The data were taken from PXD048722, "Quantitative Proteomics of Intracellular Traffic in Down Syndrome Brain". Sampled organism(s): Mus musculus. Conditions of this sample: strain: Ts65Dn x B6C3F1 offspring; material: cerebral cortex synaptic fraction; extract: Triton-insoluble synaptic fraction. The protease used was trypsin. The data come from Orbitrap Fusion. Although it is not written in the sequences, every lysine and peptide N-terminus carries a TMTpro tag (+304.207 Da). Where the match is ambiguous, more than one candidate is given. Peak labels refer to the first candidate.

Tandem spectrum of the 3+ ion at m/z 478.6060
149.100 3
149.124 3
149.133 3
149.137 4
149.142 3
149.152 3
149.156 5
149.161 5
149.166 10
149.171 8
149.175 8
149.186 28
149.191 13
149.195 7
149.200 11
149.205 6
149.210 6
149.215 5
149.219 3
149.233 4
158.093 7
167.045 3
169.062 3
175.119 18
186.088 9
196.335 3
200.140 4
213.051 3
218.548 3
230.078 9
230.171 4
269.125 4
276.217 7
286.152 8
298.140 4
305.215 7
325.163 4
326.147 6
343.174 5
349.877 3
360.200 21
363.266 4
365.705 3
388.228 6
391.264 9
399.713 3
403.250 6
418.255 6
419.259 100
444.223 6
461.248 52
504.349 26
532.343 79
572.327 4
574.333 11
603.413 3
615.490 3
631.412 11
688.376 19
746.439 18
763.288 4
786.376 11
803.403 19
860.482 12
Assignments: y1-NH3 (158.093), y1 (175.119), int GQ (186.088), int DN (230.078), y2-NH3 (286.152), intact tag (305.215), y3-NH3 (343.174), y3 (360.200), a1 (391.264), b1 (419.259), y4-NH3 (444.223), y4 (461.248), a2 (504.349), b2 (532.343), y5 (574.333), a3 (603.413), b3 (631.412), y6 (688.376), b4 (746.439), y7-NH3 (786.376), y7 (803.403), b5 (860.482)
Candidates: {"NLVDNITGQR": 0.99}
Modified residues: only the fixed ones; Elemental formula: C54[13C]7H105N17[15N]2O20; Precursor error: +0.2 ppm; Bond coverage: 8 of 9; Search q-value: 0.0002; Source protein: Plectin (Plec, Q9QXS1); Protein's organism: Mus musculus; Observed mass: 1432.796 Da